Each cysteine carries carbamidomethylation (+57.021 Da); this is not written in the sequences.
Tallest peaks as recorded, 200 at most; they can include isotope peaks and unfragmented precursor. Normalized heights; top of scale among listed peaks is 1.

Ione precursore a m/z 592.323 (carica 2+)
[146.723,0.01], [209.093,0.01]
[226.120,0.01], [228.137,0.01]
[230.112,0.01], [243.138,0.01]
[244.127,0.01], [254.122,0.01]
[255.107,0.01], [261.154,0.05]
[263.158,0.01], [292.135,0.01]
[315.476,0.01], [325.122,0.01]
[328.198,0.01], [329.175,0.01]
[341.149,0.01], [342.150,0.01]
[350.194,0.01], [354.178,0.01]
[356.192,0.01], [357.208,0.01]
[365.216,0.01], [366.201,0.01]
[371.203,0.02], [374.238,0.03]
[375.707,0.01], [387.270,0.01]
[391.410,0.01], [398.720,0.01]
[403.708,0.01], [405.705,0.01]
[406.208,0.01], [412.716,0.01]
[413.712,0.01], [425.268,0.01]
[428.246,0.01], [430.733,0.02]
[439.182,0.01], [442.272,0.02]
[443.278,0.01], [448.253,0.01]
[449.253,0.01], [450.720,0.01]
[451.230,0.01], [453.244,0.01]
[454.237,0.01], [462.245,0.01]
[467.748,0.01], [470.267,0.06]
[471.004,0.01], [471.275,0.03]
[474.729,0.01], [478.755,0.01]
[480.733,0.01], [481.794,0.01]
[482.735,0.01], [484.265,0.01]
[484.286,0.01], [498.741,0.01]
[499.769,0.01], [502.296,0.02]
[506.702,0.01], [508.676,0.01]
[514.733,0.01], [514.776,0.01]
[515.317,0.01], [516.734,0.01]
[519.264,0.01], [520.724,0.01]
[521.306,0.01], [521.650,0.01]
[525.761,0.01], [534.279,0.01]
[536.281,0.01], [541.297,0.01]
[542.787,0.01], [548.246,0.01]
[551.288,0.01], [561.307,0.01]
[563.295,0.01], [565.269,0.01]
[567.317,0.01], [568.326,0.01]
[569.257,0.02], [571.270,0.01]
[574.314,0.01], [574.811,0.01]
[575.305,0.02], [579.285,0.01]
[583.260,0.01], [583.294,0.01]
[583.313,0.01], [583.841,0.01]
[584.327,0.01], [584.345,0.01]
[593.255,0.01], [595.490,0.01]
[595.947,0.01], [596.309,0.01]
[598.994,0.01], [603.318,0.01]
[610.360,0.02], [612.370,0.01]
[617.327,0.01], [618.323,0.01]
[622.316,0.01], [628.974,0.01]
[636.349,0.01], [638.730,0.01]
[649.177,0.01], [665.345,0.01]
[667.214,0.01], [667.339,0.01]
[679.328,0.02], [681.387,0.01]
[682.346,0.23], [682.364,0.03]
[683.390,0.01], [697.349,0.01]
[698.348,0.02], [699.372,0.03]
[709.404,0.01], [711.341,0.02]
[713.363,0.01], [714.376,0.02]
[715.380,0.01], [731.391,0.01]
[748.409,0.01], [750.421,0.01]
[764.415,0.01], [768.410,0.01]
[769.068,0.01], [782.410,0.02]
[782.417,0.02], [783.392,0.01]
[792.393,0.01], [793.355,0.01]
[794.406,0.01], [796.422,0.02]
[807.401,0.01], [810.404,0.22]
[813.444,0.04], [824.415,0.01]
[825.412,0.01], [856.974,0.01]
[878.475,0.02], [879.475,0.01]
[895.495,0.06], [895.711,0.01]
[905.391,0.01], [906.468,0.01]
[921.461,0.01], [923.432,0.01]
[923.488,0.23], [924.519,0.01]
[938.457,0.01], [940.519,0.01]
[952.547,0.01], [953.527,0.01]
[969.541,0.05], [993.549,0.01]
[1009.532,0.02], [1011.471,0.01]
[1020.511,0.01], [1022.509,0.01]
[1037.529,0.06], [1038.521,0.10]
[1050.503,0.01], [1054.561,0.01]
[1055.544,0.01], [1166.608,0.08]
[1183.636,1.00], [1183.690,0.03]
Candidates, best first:
  VDRVPDQLNK, probability 99%
PTMs: none
Calculated mass: 1182.6357 Da
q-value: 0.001
Protein: Zona pellucida sperm-binding protein 3 (ZP3, P48830)
Species: Bos taurus
Precursor neutral mass: 1182.631 Da
Peptide ends: one end was not made by the enzyme
Peaks accounted for: 244.127 [y2-NH3]; 261.154 [y2]; 354.178 [b3-NH3]; 356.192 [int(QLN)]; 357.208 [y3-NH3]; 371.203 [b3]; 374.238 [y3]; 405.705 [b7^2]; 442.272 [a4]; 443.278 [a4 isotope]; 453.244 [b4-NH3]; 462.245 [b8^2]; 470.267 [b4]; 471.275 [b4 isotope]; 484.286 [y4-H2O]; 502.296 [y4]; 519.264 [b9^2]; 534.279 [y9-NH3^2]; 542.787 [y9^2]; 567.317 [b5]; 583.313 [prec-H2O^2]; 617.327 [y5]; 682.346 [b6]; 697.349 [y6-NH3]; 714.376 [y6]; 715.380 [y6 isotope]; 782.410 [a7]; 792.393 [b7-H2O]; 796.422 [y7-NH3]; 810.404 [b7]; 813.444 [y7]; 895.495 [a8]; 906.468 [b8-NH3]; 923.488 [b8]; 969.541 [y8]; 1009.532 [a9]; 1020.511 [b9-NH3]; 1037.529 [b9]; 1183.636 [prec]

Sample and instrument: Organism(s): Bos taurus. Sample conditions: strain: Holstein (donor dams); material: pooled embryos; setting: developed in vivo; time: blastocyst. Peptides were generated by digestion with trypsin. Which instrument? timsTOF Pro.